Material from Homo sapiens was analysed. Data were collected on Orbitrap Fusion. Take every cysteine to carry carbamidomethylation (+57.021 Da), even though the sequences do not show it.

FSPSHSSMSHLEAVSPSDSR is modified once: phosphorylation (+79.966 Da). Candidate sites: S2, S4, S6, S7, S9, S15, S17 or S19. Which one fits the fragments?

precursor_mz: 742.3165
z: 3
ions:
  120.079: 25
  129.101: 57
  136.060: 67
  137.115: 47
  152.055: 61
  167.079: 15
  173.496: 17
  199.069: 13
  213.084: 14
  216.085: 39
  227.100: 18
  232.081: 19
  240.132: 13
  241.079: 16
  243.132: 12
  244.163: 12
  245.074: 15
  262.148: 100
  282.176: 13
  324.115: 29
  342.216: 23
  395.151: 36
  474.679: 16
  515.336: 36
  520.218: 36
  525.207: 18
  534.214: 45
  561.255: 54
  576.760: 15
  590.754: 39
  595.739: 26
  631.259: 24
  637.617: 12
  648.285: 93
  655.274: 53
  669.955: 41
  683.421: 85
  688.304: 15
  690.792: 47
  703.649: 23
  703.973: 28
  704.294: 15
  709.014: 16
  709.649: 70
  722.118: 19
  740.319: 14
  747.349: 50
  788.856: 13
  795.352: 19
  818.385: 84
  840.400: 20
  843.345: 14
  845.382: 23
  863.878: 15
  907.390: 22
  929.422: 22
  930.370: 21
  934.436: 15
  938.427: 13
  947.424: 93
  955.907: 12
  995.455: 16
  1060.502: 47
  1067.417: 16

y17^2+ at 907.390 and y18^2+ at 955.907 can be matched with the modification on S2, but not with it on S4. y15^2+ at 795.352, y16^2+ at 863.878 and y17^2+ at 907.390 can be matched with the modification on S2, but not with it on S6. On the basis of y15^2+ at 795.352, y16^2+ at 863.878 and y17^2+ at 907.390, the site that fits is S2, not S7. The modification is placed on S2, which gives FS[Phospho]PSHSSMSHLEAVSPSDSR.

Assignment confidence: 95%
Assignments:
262.148  y2
561.255  y5
648.285  y6
747.349  y7
818.385  y8
947.424  y9
1060.502  y10
795.352  y15^2+
863.878  y16^2+
907.390  y17^2+
955.907  y18^2+
637.617  y18^3+
631.259  y6-NH3
929.422  y9-H2O
843.345  b8-H3PO4
930.370  b9-H3PO4
1067.417  b10-H3PO4
534.214  b10-H3PO4^2+
590.754  b11-H3PO4^2+
655.274  b12-H3PO4^2+
690.792  b13-H3PO4^2+
740.319  b14-H3PO4^2+
709.649  precursor-H3PO4^3+
243.132  int. LE
120.079  imm. F